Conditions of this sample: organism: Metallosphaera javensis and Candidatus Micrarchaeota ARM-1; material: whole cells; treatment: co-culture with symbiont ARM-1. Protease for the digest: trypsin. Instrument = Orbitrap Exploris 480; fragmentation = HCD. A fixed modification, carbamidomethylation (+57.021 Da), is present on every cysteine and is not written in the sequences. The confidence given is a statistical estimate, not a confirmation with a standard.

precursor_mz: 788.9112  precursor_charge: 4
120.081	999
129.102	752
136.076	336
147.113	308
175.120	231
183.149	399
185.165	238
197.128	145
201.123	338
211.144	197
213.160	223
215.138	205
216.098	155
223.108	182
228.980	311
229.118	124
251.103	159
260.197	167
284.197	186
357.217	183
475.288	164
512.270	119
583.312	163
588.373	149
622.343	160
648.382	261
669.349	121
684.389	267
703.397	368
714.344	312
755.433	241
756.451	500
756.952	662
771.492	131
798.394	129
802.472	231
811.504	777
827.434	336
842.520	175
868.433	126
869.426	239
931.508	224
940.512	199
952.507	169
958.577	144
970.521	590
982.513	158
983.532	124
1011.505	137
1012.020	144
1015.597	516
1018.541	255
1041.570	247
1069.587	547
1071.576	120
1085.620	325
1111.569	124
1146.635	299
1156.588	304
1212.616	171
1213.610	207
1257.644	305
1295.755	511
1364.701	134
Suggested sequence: VKEPVMTVQDLDRLYSM(ox)LSEVDLSQIK (uncertain, 45%); or VKEPVM(ox)TVQDLDRLYSMLSEVDLSQIK (uncertain, 45%)
Too few site-determining ions to place the modification firmly.
Precursor neutral mass: 3151.616 Da
Peaks accounted for under the best match:
120.081	999 n/a
129.102	752 y(1)-H2O
136.076	336 immonium Y
147.113	308 y(1)
175.120	231 n/a
183.149	399 n/a
185.165	238 n/a
197.128	145 n/a
201.123	338 n/a
211.144	197 b(2)-NH3
213.160	223 n/a
215.138	205 n/a
216.098	155 n/a
223.108	182 n/a
228.980	311 n/a
229.118	124 n/a
251.103	159 n/a
260.197	167 y(2)
284.197	186 n/a
357.217	183 b(3)
475.288	164 y(4)
512.270	119 n/a
583.312	163 n/a
588.373	149 y(5)
622.343	160 n/a
648.382	261 n/a
669.349	121 b(12)-H2O^2
684.389	267 n/a
703.397	368 y(6)
714.344	312 n/a
755.433	241 n/a
756.451	500 n/a
756.952	662 n/a
771.492	131 n/a
798.394	129 n/a
802.472	231 y(7)
811.504	777 n/a
827.434	336 n/a
842.520	175 n/a
868.433	126 n/a
869.426	239 n/a
931.508	224 y(8)
940.512	199 n/a
952.507	169 n/a
958.577	144 n/a
970.521	590 n/a
982.513	158 n/a
983.532	124 n/a
1011.505	137 b(17)^2
1012.020	144 n/a
1015.597	516 n/a
1018.541	255 y(9)
1041.570	247 n/a
1069.587	547 n/a
1071.576	120 n/a
1085.620	325 n/a
1111.569	124 b(19)^2
1146.635	299 n/a
1156.588	304 n/a
1212.616	171 n/a
1213.610	207 n/a
1257.644	305 n/a
1295.755	511 n/a
1364.701	134 n/a